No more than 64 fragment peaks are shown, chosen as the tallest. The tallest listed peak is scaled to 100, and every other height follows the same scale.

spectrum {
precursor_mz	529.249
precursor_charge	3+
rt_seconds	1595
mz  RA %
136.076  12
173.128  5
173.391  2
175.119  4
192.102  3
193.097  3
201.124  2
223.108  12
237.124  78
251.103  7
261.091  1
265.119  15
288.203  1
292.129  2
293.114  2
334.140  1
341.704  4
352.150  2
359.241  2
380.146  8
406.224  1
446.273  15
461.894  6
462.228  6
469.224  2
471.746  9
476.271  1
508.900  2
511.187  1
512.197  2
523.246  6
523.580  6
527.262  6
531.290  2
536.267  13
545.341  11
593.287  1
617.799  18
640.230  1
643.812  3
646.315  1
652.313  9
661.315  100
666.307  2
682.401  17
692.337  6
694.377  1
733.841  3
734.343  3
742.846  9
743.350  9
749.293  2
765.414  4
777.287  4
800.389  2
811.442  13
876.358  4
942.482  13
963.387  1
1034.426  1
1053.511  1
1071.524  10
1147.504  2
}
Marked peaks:
ion	m/z
y_11^2+	661.315
a_2	237.124
y_10^2+	617.799
y_6	682.401
b_2	265.119
y_4	446.273
y_9^2+	536.267
y_7	811.442
y_8	942.482
Y immonium	136.076
int. YS-28	223.108
y_5	545.341
y_9	1071.524
y_12^2+ isotope	743.350
y_12^2+	742.846
y_8^2+	471.746
y_11-18^2+	652.313
int. SYE	380.146
int. YS	251.103
prec-18^3+ isotope	523.580
y_9-18^2+	527.262
prec-18^3+	523.246
y_6^2+	341.704
y_1	175.119
y_12-18^2+ isotope	734.343
y_12-18^2+	733.841
b_3	352.150
y_3	359.241
b_8-18^2+	512.197
int. YE	293.114
int. SYEM	511.187
y_7^2+	406.224
y_2	288.203
y_9-18	1053.511
b_3-18	334.140
int. EM	261.091
Possible identities:
#1 TYSYEMEHVSAIR [99%]
PTMs: none | Calculated mass: 1584.7242 Da | Intensity explained: 86% | Bonds covered: 12 of 12

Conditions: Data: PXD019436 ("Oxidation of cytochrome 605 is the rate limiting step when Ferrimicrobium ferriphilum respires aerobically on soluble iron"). The specimen is from Ferrimicrobium acidiphilum DSM 19497. Recorded for this sample: run type: fraction series; strain: DSM 19497; material: cells; fraction: basic reverse phase fraction 07. Peptides were generated by digestion with trypsin. Fragmentation was carried out by HCD, with Orbitrap Fusion as the instrument.